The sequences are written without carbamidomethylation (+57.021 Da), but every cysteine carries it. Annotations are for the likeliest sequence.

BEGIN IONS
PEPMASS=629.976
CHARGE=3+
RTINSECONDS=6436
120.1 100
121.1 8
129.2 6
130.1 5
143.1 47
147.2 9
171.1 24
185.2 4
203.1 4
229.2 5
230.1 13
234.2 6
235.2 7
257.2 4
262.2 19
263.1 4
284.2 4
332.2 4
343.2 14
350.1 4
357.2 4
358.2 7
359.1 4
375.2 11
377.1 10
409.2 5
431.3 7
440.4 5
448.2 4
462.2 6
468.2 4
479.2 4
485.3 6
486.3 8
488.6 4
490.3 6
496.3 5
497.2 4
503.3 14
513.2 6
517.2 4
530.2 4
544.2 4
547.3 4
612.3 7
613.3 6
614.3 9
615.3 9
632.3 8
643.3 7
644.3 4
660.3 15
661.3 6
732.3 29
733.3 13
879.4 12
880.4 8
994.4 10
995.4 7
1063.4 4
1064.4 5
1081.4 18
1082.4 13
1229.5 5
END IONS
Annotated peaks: y1 +K (147.2), y2 +D (262.2), y3 +L (375.2), y4 +Q (503.3), y6 +TQ (732.3), y7 +F (879.4), y8 +D (994.4), y9 +S (1081.4), y10++ +F (615.3), b2 +AV (171.1), b3 +L (284.2), b5 +DN (513.2), b6 +F (660.3), y3-H2O (357.2), y3-NH3 (358.2), y4-NH3 (486.3), y5-NH3 (614.3), b6-NH3 (643.3), a2 (143.1), a6 (632.3), immonium F (120.1), b6 isotope (661.3), y6 isotope (733.3), y7 isotope (880.4), y8 isotope (995.4), y9 isotope (1082.4)
Proposed sequence: AVLDNFFSDFTQQLDK - firm
Chemical formula: C86H126N20O28; Bonds covered: 12 of 15; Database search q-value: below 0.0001; Precursor neutral mass: 1886.906 Da

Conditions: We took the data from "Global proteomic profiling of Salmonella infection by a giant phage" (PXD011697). The sample was sourced from Salmonella phage SPN3US. Sample conditions: material: cells; medium: M9CA medium with glucose. enzyme=trypsin. For these measurements the instrument was Orbitrap Fusion Lumos. Fragment m/z values are accurate only to about 0.5.